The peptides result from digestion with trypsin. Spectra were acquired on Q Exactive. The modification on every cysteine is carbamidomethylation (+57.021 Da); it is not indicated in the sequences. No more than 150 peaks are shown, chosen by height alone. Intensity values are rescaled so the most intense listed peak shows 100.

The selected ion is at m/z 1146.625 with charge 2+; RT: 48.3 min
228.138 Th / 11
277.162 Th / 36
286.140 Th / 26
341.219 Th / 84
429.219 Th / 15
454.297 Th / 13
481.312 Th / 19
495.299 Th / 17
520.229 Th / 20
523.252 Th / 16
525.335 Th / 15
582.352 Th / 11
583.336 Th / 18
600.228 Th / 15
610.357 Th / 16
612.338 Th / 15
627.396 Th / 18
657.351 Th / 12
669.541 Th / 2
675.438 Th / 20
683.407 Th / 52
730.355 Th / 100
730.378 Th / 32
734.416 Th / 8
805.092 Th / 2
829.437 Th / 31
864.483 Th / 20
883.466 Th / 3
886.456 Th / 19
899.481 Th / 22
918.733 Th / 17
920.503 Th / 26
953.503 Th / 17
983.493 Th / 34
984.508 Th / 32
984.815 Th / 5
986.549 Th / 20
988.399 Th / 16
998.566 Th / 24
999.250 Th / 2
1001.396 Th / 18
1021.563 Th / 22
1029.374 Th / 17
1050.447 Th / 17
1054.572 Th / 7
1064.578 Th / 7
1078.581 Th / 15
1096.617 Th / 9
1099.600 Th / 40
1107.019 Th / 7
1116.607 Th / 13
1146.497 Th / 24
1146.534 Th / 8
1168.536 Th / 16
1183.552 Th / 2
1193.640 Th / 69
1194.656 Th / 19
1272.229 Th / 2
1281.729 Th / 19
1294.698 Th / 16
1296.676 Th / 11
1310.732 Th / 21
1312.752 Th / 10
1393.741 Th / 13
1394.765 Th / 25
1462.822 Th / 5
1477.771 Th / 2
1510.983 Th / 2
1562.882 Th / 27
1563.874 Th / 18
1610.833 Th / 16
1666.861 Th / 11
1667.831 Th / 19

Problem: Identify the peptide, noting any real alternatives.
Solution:
1. NILLATGSEVTPLPGVPIDEEK - 0.99

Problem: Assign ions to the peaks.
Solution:
| m/z | ion |
|---|---|
| 520.229 | y_4 |
| 730.355 | y_6 |
| 829.437 | y_7 |
| 886.456 | y_8 |
| 983.493 | y_9 |
| 1193.640 | y_11 |
| 1294.698 | y_12 |
| 1393.741 | y_13 |
| 1666.861 | y_16 |
| 228.138 | b_2 |
| 341.219 | b_3 |
| 454.297 | b_4 |
| 525.335 | b_5 |
| 683.407 | b_7 |
| 899.481 | b_9 |
| 998.566 | b_10 |
| 1099.600 | b_11 |
| 1562.882 | b_16 |
| 1078.581 | y_10-18 |
| 1563.874 | b_16 iso1 |

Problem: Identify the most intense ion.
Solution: Ion y_6 is the peak at m/z 730.355: the last 6 residues (PIDEEK), charge 1+.